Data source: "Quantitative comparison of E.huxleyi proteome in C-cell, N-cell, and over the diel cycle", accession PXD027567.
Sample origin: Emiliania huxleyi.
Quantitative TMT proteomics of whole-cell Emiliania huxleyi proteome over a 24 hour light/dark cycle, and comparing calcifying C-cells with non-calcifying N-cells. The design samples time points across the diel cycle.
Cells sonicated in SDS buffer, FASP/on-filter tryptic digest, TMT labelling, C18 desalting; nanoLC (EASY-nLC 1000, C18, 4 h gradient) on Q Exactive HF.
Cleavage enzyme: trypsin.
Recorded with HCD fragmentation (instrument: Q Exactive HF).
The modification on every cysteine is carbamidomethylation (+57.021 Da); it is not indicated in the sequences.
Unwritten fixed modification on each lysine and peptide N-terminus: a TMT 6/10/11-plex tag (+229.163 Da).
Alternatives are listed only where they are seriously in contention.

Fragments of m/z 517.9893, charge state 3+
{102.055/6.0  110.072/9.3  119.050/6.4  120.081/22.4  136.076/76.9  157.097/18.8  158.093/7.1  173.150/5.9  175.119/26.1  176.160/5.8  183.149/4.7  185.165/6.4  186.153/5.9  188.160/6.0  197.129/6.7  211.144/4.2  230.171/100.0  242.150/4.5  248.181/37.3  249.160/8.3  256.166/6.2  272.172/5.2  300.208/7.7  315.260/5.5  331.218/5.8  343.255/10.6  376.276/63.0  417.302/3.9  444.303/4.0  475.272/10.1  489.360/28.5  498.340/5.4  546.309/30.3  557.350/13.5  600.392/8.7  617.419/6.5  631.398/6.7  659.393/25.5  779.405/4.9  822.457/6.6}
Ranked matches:
  TGSALYLQLK | 99%
Formula: C66[13C]8H124N14[15N]2O19; Theoretical neutral mass: 1550.9438 Da; Precursor mass error: +1.5 ppm; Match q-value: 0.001
Ion assignments: 136.076 Y immonium, 230.171 tag ion, 242.150 internal-LQ, 331.218 b1, 376.276 y1, 475.272 b3, 489.360 y2, 546.309 b4, 600.392 y3-NH3, 617.419 y3, 631.398 a5, 659.393 b5, 822.457 b6